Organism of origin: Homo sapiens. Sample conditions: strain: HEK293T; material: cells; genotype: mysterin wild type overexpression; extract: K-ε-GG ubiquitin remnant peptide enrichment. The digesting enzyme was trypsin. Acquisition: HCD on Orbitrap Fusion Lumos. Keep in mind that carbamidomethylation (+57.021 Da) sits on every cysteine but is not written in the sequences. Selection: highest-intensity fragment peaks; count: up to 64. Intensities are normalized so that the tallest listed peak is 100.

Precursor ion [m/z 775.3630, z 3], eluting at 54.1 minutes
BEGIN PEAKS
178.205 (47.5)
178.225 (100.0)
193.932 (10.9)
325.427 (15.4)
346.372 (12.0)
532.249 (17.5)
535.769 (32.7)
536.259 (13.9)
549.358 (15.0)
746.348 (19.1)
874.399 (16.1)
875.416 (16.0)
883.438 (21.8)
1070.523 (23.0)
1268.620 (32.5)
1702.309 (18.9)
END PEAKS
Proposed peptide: (ac)-SGEENPASK(gg)PTPVQDVQGDGR (90%)
Formula: C94H150N30O39
Monoisotopic mass: 2323.0676 Da
Error: -0.2 ppm
Matched intensity: 39%
Bond coverage: 6 of 20
Species: Homo sapiens
Identified fragments: 532.249 y5 | 746.348 y7 | 874.399 y8 | 1070.523 y10 | 535.769 y10^2+ | 1268.620 y12 | 883.438 y16^2+